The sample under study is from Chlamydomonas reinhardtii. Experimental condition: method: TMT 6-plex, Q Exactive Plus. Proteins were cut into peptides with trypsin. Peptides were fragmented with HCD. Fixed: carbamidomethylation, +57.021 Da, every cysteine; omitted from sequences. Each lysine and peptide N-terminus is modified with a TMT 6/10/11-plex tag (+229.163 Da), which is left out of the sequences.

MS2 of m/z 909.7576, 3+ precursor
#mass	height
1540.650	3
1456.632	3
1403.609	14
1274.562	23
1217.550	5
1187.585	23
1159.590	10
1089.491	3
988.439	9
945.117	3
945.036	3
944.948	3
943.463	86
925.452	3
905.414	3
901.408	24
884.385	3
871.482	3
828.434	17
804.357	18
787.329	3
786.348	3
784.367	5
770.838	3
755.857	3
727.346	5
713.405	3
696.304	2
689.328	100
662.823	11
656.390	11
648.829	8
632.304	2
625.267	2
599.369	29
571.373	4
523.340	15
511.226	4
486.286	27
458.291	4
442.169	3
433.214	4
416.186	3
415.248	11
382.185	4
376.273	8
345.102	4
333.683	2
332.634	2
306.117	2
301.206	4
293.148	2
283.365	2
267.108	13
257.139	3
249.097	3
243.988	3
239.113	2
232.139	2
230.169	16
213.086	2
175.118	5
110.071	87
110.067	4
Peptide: ANAIGGDDPFHEGGATSPN(+0.98)GGAAGGSGR, almost certain
Molecular formula: C109[13C]4H172N35[15N]O43
Matched intensity: 89%
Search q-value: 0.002
Interpreted peaks: 110.071 -> H immonium, 175.118 -> y1, 213.086 -> internal-DP, 230.169 -> cleaved tag, 232.139 -> y2, 239.113 -> internal-HE-CO, 249.097 -> internal-HE-H2O, 267.108 -> internal-HE, 301.206 -> b1, 345.102 -> internal-GGDD, 382.185 -> internal-PFH, 415.248 -> b2, 416.186 -> y5-NH3, 433.214 -> y5, 458.291 -> a3, 486.286 -> b3, 511.226 -> internal-PFHE, 571.373 -> a4, 599.369 -> b4, 625.267 -> internal-PFHEGG, 632.304 -> y8, 656.390 -> b5, 662.823 -> b11++, 689.328 -> y9, 713.405 -> b6, 727.346 -> b12++, 755.857 -> b13++, 770.838 -> y18++, 784.367 -> b14++, 786.348 -> y10-H2O, 787.329 -> y10-NH3, 804.357 -> y10, 828.434 -> b7, 884.385 -> y11-NH3, 901.408 -> y11, 905.414 -> b17-NH3++, 925.452 -> b8-H2O, 943.463 -> b8, 988.439 -> y12, 1089.491 -> y13, 1159.590 -> a10, 1187.585 -> b10, 1217.550 -> y15, 1274.562 -> y16, 1403.609 -> y17